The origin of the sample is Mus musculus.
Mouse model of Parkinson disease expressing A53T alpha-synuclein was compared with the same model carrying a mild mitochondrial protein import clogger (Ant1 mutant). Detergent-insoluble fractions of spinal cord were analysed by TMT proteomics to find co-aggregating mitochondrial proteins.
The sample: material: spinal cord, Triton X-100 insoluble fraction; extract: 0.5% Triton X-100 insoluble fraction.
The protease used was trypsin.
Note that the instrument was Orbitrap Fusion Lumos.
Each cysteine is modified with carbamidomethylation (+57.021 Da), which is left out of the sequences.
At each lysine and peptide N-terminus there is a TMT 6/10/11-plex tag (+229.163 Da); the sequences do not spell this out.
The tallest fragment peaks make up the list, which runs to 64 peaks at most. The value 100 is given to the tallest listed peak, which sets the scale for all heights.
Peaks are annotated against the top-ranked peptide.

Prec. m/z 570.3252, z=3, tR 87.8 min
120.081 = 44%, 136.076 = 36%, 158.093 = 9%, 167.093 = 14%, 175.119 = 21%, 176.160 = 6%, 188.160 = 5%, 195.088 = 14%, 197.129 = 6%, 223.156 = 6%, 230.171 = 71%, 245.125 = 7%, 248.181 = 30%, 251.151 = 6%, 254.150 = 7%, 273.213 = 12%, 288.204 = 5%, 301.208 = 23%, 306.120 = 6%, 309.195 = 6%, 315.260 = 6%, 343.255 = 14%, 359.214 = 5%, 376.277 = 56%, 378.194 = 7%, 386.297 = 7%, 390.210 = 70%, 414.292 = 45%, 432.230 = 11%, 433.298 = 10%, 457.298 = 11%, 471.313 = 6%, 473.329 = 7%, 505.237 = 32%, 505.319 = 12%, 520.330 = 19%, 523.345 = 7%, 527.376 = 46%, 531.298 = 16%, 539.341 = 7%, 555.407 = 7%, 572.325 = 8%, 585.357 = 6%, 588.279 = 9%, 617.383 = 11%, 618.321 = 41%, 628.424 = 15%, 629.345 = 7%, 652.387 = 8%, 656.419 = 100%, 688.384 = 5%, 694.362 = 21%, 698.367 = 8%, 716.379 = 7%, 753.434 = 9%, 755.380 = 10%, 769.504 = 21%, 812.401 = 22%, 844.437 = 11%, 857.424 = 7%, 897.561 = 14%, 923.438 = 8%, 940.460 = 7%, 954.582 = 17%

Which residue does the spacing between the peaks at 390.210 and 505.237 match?
The spacing comes out at 115.027. That corresponds to aspartate (D), residue mass 115.027.

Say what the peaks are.
175.119 -> y(1) +R | 390.210 -> y(4) +GAS | 505.237 -> y(5) +D | 618.321 -> y(6) +L | 755.380 -> y(7) +H | 378.194 -> y(7)++ | 812.401 -> y(8) +G | 940.460 -> y(9) +Q | 301.208 -> b(1) +A | 414.292 -> b(2) +L | 527.376 -> b(3) +L | 656.419 -> b(4) +E | 769.504 -> b(5) +L | 897.561 -> b(6) +Q | 954.582 -> b(7) +G | 158.093 -> y(1)-NH3 | 245.125 -> y(2)-NH3 | 923.438 -> y(9)-NH3 | 273.213 -> a(1) | 386.297 -> a(2) | 628.424 -> a(4) | 167.093 -> internal-GH-CO | 195.088 -> internal-GH | 223.156 -> internal-HL-CO | 251.151 -> internal-HL | 230.171 -> whole tag

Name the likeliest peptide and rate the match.
ALLELQGHLDGASR (almost certain, 99%)

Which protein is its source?
Rab11 family-interacting protein 5 (Rab11fip5, Q8R361), residues 320 to 333.

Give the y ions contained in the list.
y1, y4, y5, y6, y7, y8 and y9.